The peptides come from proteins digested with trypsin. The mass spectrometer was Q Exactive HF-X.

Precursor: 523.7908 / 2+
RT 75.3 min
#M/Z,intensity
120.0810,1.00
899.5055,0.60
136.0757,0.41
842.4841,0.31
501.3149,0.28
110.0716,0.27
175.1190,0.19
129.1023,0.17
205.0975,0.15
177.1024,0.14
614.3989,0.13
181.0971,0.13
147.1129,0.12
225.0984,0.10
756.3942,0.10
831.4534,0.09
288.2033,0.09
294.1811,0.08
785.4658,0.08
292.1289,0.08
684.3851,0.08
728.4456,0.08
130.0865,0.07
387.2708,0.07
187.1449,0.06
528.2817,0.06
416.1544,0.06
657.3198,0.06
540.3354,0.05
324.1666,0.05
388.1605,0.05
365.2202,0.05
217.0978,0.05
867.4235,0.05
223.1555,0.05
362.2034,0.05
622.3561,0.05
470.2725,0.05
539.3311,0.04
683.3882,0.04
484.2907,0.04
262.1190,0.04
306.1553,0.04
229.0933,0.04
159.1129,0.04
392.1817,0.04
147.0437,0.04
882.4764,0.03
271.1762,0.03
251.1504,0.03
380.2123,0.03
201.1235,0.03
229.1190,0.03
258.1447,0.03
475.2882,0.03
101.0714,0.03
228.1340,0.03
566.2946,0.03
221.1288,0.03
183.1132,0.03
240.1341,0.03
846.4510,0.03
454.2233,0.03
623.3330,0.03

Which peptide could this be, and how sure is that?
FGGGNINVLR
Match probability: 99%

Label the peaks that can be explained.
175.1190 -> y1, 288.2033 -> y2, 387.2708 -> y3, 501.3149 -> y4, 614.3989 -> y5, 728.4456 -> y6, 785.4658 -> y7, 842.4841 -> y8, 899.5055 -> y9, 205.0975 -> b2, 262.1190 -> b3, 271.1762 -> y2-NH3, 484.2907 -> y4-NH3, 882.4764 -> y9-NH3, 416.1544 -> b5-NH3, 177.1024 -> a2, 228.1340 -> int(NI), 229.0933 -> int(GGN), 120.0810 -> imm. F

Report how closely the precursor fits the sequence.
+0.2 ppm, based on a calculated m/z of 523.7907.